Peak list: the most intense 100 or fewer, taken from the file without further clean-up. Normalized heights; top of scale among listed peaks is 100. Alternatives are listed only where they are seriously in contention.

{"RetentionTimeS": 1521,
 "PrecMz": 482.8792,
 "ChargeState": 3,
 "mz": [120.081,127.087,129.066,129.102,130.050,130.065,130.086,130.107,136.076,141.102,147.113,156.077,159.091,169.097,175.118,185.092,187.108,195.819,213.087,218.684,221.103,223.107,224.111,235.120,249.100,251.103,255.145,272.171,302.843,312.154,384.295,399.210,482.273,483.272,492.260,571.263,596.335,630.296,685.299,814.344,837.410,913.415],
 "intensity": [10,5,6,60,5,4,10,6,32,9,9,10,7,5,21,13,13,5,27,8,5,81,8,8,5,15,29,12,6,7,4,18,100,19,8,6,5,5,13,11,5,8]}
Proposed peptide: SYAPDVENGDHSR
Confidence: 99%
Modified residues: none
Molecular formula: C59H87N19O24
Error: -0.9 ppm
Share of listed intensity explained: 43%
Specificity: one end was not made by the enzyme
What each peak is: 136.076 imm Y, 141.102 AP-28 internal, 169.097 AP internal, 175.118 y1, 185.092 PD-28 internal, 213.087 PD internal, 223.107 a2, 224.111 a2 M+1, 251.103 b2, 312.154 PDV internal, 399.210 y3, 571.263 y5, 685.299 y6, 814.344 y7, 913.415 y8

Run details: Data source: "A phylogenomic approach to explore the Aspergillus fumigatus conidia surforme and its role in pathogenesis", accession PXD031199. Recorded for this sample: material: conidial surface peptides (trypsin shaving); medium: potato dextrose agar. Protease: trypsin. Measured on Q Exactive HF.